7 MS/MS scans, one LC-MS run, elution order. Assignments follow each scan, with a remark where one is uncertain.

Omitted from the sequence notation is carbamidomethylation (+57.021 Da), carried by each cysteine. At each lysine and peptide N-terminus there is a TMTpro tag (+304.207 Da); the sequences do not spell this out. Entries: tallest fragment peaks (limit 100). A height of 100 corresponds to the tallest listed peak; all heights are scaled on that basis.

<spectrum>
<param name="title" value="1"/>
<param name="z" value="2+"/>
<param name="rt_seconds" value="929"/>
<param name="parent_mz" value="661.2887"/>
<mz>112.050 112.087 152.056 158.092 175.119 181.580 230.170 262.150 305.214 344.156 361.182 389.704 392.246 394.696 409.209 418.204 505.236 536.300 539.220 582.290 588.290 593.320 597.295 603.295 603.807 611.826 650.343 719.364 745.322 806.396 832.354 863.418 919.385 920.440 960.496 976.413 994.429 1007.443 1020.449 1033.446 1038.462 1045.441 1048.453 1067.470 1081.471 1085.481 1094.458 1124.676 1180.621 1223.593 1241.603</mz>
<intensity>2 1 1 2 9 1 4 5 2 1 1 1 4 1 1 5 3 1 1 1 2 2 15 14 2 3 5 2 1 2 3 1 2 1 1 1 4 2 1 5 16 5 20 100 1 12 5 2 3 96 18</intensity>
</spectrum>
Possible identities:
1. SSGGGS(ph)SGGER (0.85)
Mods: phosphorylation on S6
Calculated mass: 1320.5632 Da
Peaks accounted for: 175.119 y1+, 361.182 y3+, 418.204 y4+, 505.236 y5+, 392.246 b1+, 536.300 b3+, 593.320 b4+, 650.343 b5+, 158.092 y1-NH3+, 344.156 y3-NH3+, 745.322 y9-H3PO4+, 832.354 y10-H3PO4+, 719.364 b6-H3PO4+, 806.396 b7-H3PO4+, 863.418 b8-H3PO4+, 920.440 b9-H3PO4+, 112.087 imm R-NH3, 305.214 intact tag

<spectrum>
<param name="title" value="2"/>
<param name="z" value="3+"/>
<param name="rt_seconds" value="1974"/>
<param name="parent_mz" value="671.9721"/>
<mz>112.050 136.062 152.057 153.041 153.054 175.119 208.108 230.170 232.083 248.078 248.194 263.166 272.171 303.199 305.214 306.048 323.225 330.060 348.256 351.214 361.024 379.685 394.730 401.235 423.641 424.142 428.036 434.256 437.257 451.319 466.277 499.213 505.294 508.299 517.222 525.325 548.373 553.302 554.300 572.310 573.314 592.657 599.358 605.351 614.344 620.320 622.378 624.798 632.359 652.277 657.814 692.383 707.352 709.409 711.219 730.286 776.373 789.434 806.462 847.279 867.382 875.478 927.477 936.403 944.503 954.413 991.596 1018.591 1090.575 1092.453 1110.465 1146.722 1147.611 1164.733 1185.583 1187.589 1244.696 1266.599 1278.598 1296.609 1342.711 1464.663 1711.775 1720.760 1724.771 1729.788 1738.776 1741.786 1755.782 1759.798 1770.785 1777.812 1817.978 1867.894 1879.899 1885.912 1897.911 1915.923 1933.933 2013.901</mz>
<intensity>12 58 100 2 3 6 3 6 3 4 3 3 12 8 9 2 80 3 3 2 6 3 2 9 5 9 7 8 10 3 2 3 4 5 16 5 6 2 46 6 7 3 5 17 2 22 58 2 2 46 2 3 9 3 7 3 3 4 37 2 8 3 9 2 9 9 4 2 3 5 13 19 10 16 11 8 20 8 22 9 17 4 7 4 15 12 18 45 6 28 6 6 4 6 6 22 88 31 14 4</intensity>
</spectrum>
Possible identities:
1. EADSCSSS(ph)PSPPRPR (0.90)
2. EADSCSS(ph)SPSPPRPR (0.05)
Too few site-determining ions to place the modification firmly.
Mods: phosphorylation on S8
Calculated mass: 2012.8948 Da
Peaks accounted for (best match): 175.119 y1+, 272.171 y2+, 525.325 y4+, 263.166 y4++, 622.378 y5+, 709.409 y6+, 806.462 y7+, 434.256 b1+, 505.294 b2+, 620.320 b3+, 707.352 b4+, 867.382 b5+, 954.413 b6+, 508.299 y4-NH3+, 605.351 y5-NH3+, 692.383 y6-NH3+, 789.434 y7-NH3+, 394.730 y7-H2O++, 875.478 y8-H3PO4+, 1296.609 y12-H3PO4+, 936.403 b6-H2O+, 1110.465 b8-H3PO4+, 2013.901 precursor+, 351.214 internal PPR, 305.214 intact tag

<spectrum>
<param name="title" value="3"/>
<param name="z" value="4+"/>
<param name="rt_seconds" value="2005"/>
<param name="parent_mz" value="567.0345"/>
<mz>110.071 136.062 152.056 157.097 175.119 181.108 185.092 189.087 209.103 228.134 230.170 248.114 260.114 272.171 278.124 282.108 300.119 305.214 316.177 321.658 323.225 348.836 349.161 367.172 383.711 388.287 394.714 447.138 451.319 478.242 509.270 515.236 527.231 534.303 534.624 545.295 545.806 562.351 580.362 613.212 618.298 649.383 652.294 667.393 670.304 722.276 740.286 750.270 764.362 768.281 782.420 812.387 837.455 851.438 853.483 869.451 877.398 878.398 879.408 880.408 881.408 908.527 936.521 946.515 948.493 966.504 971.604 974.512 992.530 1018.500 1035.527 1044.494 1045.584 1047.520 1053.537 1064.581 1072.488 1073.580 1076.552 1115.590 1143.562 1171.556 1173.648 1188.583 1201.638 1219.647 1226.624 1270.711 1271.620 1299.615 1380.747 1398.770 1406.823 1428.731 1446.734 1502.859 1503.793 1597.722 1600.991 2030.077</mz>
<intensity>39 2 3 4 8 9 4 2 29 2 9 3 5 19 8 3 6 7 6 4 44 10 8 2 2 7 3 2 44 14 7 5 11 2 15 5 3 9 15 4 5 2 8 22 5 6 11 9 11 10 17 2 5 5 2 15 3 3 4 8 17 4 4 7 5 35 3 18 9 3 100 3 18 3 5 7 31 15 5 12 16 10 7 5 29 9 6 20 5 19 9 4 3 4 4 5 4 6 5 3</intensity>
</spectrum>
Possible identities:
1. HAS(ph)APSHVQPSDSEK (0.75)
2. HASAPS(ph)HVQPSDSEK (0.20)
Too few site-determining ions to place the modification firmly.
Peaks accounted for (best match): 451.319 y1+, 580.362 y2+, 667.393 y3+, 782.420 y4+, 869.451 y5+, 966.504 y6+, 1072.488 b7+, 1171.556 b8+, 1299.615 b9+, 562.351 y2-H2O+, 649.383 y3-H2O+, 851.438 y5-H2O+, 948.493 y6-H2O+, 1076.552 y7-H2O+, 367.172 b4-H2O++, 837.455 b6-H3PO4+, 974.512 b7-H3PO4+, 1073.580 b8-H3PO4+, 1201.638 b9-H3PO4+, 1044.494 a7+, 1143.562 a8+, 1271.620 a9+, 282.108 internal PSD-H2O, 300.119 internal PSD, 110.071 imm H, 305.214 intact tag

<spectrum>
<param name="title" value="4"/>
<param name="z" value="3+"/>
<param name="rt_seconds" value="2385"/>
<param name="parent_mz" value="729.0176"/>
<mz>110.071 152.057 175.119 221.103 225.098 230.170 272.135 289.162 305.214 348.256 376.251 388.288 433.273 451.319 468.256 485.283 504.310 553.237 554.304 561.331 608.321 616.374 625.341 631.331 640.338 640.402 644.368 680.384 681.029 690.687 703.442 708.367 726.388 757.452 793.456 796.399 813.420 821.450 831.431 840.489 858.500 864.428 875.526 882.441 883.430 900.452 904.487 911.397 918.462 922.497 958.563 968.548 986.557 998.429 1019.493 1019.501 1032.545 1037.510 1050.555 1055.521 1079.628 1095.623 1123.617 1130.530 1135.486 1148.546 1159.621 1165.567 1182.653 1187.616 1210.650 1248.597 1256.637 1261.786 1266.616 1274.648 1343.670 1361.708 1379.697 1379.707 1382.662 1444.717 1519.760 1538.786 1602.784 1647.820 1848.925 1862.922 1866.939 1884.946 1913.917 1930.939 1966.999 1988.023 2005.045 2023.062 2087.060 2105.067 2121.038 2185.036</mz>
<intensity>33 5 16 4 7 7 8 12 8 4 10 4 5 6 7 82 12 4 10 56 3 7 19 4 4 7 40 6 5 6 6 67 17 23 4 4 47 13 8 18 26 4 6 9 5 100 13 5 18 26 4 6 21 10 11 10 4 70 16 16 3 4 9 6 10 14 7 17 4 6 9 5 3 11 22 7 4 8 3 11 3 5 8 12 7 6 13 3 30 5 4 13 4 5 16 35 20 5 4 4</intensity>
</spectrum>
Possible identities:
1. AGAGM(ox)ITQHSSTAS(ph)PVNR (0.99)
Mods: oxidation on M5 and phosphorylation on S14
Calculated mass: 2184.0319 Da
Peaks accounted for: 175.119 y1+, 289.162 y2+, 485.283 y4+, 911.397 y8+, 998.429 y9+, 1135.486 y10+, 376.251 b1+, 433.273 b2+, 504.310 b3+, 561.331 b4+, 708.367 b5+, 821.450 b6+, 922.497 b7+, 1050.555 b8+, 1187.616 b9+, 1274.648 b10+, 272.135 y2-NH3+, 468.256 y4-NH3+, 554.304 y5-H3PO4+, 625.341 y6-H3PO4+, 726.388 y7-H3PO4+, 813.420 y8-H3PO4+, 900.452 y9-H3PO4+, 1037.510 y10-H3PO4+, 1165.567 y11-H3PO4+, 1266.616 y12-H3PO4+, 1379.707 y13-H3PO4+, 644.368 b5-CH4SO+, 757.452 b6-CH4SO+, 858.500 b7-CH4SO+, 904.487 b7-H2O+, 986.557 b8-CH4SO+, 1032.545 b8-H2O+, 1123.617 b9-CH4SO+, 1210.650 b10-CH4SO+, 1256.637 b10-H2O+, 1343.670 b11-H2O+, 1444.717 b12-H2O+, 1602.784 b14-H3PO4+, 348.256 a1+, 793.456 a6+, 1159.621 a9+, 2185.036 precursor+, 225.098 internal HS, 110.071 imm H, 305.214 intact tag

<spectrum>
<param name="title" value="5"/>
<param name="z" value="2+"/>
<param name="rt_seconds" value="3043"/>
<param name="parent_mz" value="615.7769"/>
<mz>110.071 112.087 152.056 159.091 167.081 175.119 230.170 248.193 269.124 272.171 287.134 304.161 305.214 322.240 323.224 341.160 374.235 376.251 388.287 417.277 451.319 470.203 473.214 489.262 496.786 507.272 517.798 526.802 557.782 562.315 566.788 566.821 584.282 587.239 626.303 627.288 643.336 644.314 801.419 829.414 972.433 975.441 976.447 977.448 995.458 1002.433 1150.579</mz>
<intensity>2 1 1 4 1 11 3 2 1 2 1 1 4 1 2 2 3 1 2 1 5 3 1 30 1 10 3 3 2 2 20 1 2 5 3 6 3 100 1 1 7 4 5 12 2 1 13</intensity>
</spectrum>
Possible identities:
1. S(ph)DPGWER (0.99)
Mods: phosphorylation on S1
Calculated mass: 1229.5403 Da
Peaks accounted for: 175.119 y1+, 304.161 y2+, 644.314 y5+, 587.239 b2+, 287.134 y2-NH3+, 473.214 y3-NH3+, 626.303 y5-H2O+, 627.288 y5-NH3+, 489.262 b2-H3PO4+, 643.336 b4-H3PO4+, 829.414 b5-H3PO4+, 566.788 precursor-H3PO4++, 341.160 internal PGW, 470.203 internal PGWE, 112.087 imm R-NH3, 159.091 imm W, 305.214 intact tag

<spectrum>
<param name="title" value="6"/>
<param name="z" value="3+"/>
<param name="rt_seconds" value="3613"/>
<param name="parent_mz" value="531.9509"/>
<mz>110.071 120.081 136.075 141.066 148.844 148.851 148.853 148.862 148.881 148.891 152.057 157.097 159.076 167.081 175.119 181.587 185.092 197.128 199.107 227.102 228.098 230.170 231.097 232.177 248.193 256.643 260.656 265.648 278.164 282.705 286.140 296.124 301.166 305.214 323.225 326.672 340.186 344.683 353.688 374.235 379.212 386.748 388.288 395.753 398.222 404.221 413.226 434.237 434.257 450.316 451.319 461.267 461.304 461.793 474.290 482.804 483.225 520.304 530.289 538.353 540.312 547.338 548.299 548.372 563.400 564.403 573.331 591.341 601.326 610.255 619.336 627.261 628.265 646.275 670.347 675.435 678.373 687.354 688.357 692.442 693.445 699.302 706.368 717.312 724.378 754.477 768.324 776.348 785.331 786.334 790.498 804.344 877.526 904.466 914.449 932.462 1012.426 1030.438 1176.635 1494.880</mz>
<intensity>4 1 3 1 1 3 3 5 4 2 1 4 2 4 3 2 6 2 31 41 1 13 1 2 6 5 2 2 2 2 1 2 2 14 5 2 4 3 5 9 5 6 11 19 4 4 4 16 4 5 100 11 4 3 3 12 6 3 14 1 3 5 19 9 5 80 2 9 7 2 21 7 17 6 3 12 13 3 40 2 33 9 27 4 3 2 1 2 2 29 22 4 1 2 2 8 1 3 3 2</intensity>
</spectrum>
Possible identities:
1. S(ph)SSASPELK (0.80)
2. SS(ph)SASPELK (0.15)
Too few site-determining ions to place the modification firmly.
Peaks accounted for (best match): 451.319 y1+, 564.403 y2+, 282.705 y2++, 693.445 y3+, 790.498 y4+, 395.753 y4++, 877.526 y5+, 646.275 b3+, 717.312 b4+, 804.344 b5+, 1030.438 b7+, 675.435 y3-H2O+, 386.748 y4-H2O++, 461.267 b2-H3PO4+, 548.299 b3-H3PO4+, 628.265 b3-H2O+, 619.336 b4-H3PO4+, 699.302 b4-H2O+, 706.368 b5-H3PO4+, 786.334 b5-H2O+, 932.462 b7-H3PO4+, 1012.426 b7-H2O+, 776.348 a5+, 141.066 internal SA-H2O, 157.097 internal SP-CO, 159.076 internal SA, 167.081 internal SP-H2O, 185.092 internal SP, 199.107 internal PE-CO, 227.102 internal PE, 340.186 internal PEL, 305.214 intact tag

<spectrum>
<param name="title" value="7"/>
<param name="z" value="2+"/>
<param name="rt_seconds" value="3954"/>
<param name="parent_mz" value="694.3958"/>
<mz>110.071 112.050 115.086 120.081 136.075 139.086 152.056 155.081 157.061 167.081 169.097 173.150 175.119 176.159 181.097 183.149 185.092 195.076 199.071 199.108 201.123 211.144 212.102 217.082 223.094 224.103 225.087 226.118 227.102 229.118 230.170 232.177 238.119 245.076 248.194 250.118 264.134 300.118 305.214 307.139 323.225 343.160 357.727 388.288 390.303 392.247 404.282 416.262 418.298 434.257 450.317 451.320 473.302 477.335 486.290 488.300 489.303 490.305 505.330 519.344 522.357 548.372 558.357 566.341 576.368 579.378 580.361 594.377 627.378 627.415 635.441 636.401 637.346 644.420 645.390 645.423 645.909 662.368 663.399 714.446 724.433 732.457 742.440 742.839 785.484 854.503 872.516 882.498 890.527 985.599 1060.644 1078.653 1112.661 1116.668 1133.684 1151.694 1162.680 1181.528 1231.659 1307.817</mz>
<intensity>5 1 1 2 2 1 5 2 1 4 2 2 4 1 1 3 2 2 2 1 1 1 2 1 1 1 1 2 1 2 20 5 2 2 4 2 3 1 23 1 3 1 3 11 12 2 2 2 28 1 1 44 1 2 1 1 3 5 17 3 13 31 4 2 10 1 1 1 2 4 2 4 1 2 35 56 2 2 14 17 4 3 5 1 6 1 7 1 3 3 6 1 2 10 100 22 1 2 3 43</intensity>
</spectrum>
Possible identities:
1. LSAS(ph)PPK (0.99)
Mods: phosphorylation on S4
Calculated mass: 1386.7769 Da
Peaks accounted for: 451.320 y1+, 548.372 y2+, 645.423 y3+, 418.298 b1+, 505.330 b2+, 576.368 b3+, 627.415 y3-H2O+, 714.446 y4-H3PO4+, 357.727 y4-H3PO4++, 785.484 y5-H3PO4+, 872.516 y6-H3PO4+, 558.357 b3-H2O+, 645.390 b4-H3PO4+, 742.440 b5-H3PO4+, 390.303 a1+, 477.335 a2+, 305.214 intact tag

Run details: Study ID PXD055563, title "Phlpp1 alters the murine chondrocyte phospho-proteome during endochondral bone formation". The origin of the sample is Mus musculus. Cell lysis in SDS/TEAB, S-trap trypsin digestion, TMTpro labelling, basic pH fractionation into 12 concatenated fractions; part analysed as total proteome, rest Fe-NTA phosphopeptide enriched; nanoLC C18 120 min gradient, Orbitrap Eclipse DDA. Conditions of this sample: material: chondrocytes; extract: phosphopeptide enriched (Fe-NTA); fraction: 04. For digestion, trypsin was used.